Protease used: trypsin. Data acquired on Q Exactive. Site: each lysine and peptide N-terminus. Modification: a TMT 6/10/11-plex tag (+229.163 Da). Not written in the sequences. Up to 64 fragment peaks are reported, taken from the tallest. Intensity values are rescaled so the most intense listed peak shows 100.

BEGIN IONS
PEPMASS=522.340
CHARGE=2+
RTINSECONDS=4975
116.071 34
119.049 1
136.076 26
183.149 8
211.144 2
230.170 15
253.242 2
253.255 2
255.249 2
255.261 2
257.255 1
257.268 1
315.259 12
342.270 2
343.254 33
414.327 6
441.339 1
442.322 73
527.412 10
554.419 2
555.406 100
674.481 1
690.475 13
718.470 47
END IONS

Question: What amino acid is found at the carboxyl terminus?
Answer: Proline [P].

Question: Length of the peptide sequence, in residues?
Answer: Residue count: 7.

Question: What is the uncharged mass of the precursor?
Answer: 1042.665 Da, from (m/z − 1.00728) × 2.

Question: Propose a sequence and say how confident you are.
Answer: IVIYPIP, very likely, 90%

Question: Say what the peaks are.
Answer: {"y1": 116.071, "b1": 343.254, "b2": 442.322, "b3": 555.406, "b4": 718.470, "y2-H2O": 211.144, "a1": 315.259, "a2": 414.327, "a3": 527.412, "a4": 690.475, "immonium Y": 136.076, "whole tag": 230.170}